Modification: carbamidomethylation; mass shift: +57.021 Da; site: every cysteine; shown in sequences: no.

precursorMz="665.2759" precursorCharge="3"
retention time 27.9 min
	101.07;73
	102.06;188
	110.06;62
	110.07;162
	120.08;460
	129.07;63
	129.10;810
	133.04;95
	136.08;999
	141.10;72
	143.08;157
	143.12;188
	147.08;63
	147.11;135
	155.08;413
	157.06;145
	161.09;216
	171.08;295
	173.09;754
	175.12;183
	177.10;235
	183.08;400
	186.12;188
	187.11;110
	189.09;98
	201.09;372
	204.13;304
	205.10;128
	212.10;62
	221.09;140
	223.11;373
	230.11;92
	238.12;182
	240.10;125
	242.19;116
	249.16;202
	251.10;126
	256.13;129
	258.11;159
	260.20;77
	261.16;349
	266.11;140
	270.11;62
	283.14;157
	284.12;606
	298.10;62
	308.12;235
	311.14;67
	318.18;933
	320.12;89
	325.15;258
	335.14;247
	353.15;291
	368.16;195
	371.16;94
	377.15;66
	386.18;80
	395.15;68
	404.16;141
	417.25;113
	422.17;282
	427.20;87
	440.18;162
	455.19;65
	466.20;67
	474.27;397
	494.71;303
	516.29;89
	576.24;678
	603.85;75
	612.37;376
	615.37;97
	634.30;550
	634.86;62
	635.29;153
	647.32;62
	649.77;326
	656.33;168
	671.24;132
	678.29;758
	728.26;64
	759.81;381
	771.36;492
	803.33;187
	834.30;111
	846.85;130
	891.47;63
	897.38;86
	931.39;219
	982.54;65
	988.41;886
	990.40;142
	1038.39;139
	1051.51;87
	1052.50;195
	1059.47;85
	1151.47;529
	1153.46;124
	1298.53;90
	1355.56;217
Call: unidentified
Neutral mass: 1992.806 Da

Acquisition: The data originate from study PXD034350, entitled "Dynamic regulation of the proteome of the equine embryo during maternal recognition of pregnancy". The sample was taken from Equus caballus. The sample: material: embryo (conceptus). Protease: trypsin. Recorded with HCD fragmentation (instrument: Q Exactive HF).